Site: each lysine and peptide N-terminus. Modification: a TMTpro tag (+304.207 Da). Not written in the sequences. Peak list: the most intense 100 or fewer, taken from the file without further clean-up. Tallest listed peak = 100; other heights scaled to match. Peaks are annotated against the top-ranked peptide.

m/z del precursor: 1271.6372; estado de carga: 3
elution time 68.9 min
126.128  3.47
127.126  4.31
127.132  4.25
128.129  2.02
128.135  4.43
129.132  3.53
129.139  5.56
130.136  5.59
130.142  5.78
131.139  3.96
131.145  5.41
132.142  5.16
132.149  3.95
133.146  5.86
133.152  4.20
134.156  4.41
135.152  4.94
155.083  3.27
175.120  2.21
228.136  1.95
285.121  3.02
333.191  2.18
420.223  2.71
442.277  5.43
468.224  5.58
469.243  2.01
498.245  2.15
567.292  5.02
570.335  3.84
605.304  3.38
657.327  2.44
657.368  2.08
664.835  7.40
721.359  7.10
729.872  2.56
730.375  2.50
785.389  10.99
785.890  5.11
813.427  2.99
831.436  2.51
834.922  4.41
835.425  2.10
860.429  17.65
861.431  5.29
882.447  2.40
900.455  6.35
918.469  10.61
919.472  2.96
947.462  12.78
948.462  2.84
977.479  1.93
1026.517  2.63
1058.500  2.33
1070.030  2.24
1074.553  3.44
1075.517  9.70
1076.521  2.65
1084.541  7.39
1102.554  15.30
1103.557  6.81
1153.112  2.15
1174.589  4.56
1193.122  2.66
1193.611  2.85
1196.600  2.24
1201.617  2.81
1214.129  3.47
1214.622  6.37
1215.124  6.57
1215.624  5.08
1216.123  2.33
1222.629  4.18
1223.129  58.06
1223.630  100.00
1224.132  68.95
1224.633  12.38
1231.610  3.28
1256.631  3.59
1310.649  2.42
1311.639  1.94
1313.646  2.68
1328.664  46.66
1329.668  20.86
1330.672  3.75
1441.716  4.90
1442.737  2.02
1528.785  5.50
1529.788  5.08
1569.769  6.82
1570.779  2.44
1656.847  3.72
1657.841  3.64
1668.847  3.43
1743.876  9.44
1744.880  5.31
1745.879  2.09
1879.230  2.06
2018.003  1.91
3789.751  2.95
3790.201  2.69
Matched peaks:
  175.120 y_1 +R
  333.191 y_3 +AS
  420.223 y_4 +S
  605.304 y_6 +GQ
  860.429 y_9 +PSA
  947.462 y_10 +S
  1075.517 y_11 +Q
  1174.589 y_12 +V
  1231.610 y_13 +G
  1328.664 y_14 +P
  664.835 y_14(2+)
  1528.785 y_16 +SL
  1656.847 y_18 +GA
  1743.876 y_19 +S
  442.277 b_1 +H
  570.335 b_3 +GA
  657.368 b_4 +S
  831.436 b_6 +SS
  918.469 b_7 +S
  1102.554 b_9 +PS
  1256.631 b_11 +PG
  1313.646 b_12 +G
  657.327 b_12(2+)
  1441.716 b_14 +GA
  721.359 b_14(2+)
  1569.769 b_15 +Q
  785.389 b_15(2+)
  1668.847 b_16 +V
  834.922 b_16(2+)
  1058.500 y_11-17
  1310.649 y_14-18
  813.427 b_6-18
  900.455 b_7-18
  1084.541 b_9-18
  977.479 b_19-17(2+)
  1026.517 b_20-18(2+)
  1070.030 b_21-18(2+)
  1074.553 a_9
  155.083 int PG
  228.136 int QV
  468.224 int PGGGAQ
  469.243 int PGVQS
  126.128 reporter
  127.126 reporter
  127.132 reporter
  128.129 reporter
  128.135 reporter
  129.132 reporter
  129.139 reporter
  130.136 reporter
  130.142 reporter
  131.139 reporter
  131.145 reporter
  132.142 reporter
  132.149 reporter
  133.146 reporter
  133.152 reporter
  134.156 reporter
  135.152 reporter
  785.890 b_15(2+) M+1
  835.425 b_16(2+) M+1
  861.431 y_9 M+1
  919.472 b_7 M+1
  948.462 y_10 M+1
  1076.521 y_11 M+1
  1103.557 b_9 M+1
  1329.668 y_14 M+1
  1330.672 y_14 M+2
  1529.788 y_16 M+1
  1570.779 b_15 M+1
  1657.841 y_18 M+1
  1744.880 y_19 M+1
  1745.879 y_19 M+2
Hits:
1. HGASSSSPSPGGGAQVQSSVSGASLPGVQSPSAGQSASR 99%
Monoisotopic mass: 3811.8646 Da
Matched intensity: 57%
Cleavages seen: 24 of 38
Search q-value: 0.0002
Protein: Ubinuclein-1 (Ubn1, Q4G0F8)
Taxon: Mus musculus
Observed mass: 3811.890 Da

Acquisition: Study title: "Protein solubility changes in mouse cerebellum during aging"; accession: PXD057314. The sample was taken from Mus musculus. Proteins were cut into peptides with trypsin. Acquisition: HCD on Orbitrap Exploris 480.